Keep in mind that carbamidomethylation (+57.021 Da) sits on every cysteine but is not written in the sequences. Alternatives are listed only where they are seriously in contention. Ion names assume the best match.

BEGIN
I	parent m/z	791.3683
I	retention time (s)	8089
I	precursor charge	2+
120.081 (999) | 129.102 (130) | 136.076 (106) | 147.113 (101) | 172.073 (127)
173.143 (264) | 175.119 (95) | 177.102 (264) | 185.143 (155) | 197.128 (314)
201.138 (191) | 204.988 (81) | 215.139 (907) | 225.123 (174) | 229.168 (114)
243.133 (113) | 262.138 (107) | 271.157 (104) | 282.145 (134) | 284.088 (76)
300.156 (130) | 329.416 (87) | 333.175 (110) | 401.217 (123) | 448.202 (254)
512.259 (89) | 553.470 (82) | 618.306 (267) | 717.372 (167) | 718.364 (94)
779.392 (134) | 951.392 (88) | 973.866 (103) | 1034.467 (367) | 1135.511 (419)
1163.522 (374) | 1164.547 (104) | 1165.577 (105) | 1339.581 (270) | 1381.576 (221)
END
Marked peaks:
m/z 147.113: y1 +K
m/z 262.138: y2 +D
m/z 333.175: y3 +A
m/z 448.202: y4 +D
m/z 618.306: y6 +GL
m/z 717.372: y7 +V
m/z 1034.467: y10 +SDD
m/z 1135.511: y11 +T
m/z 1339.581: y13 +GF
m/z 243.133: b2 +EI
m/z 300.156: b3 +G
m/z 129.102: y1-H2O
m/z 225.123: b2-H2O
m/z 282.145: b3-H2O
m/z 215.139: a2
m/z 120.081: imm(F)
Proposed sequence: EIGFTSDDVGLDADK
Certainty: almost certain
Competing matches: nothing close
Chemical formula: C67H104N16O28; Error: +0.9 ppm; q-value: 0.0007

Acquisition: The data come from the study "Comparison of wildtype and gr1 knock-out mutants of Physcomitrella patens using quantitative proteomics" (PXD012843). Biological source: Physcomitrium patens. Recorded for this sample: material: protonema; treatment: high light; time: 1 h; mixed genotypes: wild type background (plastid roGFP2 sensor line) and gr1 knockout. For digestion, trypsin was used. Setup: Q Exactive, HCD.